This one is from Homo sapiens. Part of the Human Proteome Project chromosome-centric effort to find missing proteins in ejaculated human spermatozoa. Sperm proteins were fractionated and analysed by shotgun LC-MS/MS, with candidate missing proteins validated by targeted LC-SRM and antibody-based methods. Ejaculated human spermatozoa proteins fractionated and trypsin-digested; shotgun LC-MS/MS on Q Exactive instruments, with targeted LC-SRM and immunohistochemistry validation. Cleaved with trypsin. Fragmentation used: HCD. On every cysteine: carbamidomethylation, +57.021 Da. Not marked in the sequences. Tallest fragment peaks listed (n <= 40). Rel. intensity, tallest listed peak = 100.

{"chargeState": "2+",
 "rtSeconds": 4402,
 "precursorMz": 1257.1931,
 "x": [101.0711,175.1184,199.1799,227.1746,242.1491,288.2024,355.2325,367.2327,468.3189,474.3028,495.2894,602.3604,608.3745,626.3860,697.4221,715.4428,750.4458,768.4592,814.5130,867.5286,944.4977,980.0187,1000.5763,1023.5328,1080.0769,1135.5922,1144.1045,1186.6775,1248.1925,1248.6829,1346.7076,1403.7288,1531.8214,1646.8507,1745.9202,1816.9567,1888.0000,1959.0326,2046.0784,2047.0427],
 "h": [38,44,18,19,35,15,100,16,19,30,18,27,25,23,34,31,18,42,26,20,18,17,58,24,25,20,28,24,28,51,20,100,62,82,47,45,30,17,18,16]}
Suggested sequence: LLQLSAAAVDKGCSVGEVLQSVLR
Match confidence: confident
Modifications: only the fixed ones | Elemental formula: C108H189N31O35S | Precursor mass error: +1.3 ppm | Share of listed intensity explained: 96% | Cleavages seen: 19 of 23 | Source protein: A-kinase anchor protein 3 (AKAP3, O75969) | Position in protein: 803-826 | Protein's organism: Homo sapiens | Observed mass: 2512.372 Da
Ions assigned: {"Q immonium": 101.0711, "y1": 175.1184, "a2": 199.1799, "b2": 227.1746, "internal LQ": 242.1491, "y2": 288.2024, "b3": 355.2325, "b4": 468.3189, "y4": 474.3028, "y5": 602.3604, "b6-H2O": 608.3745, "b6": 626.3860, "b7": 697.4221, "y6": 715.4428, "b8-H2O": 750.4458, "b8": 768.4592, "y7": 814.5130, "b9": 867.5286, "y18²⁺": 944.4977, "y19²⁺": 980.0187, "y9": 1000.5763, "y20²⁺": 1023.5328, "y21²⁺": 1080.0769, "y22-NH3²⁺": 1135.5922, "y22²⁺": 1144.1045, "y11": 1186.6775, "precursor-H2O²⁺": 1248.1925, "precursor-NH3²⁺": 1248.6829, "y12": 1346.7076, "y13": 1403.7288, "y14": 1531.8214, "y15": 1646.8507, "y16": 1745.9202, "y17": 1816.9567, "y18": 1888.0000, "y19": 1959.0326, "y20": 2046.0784}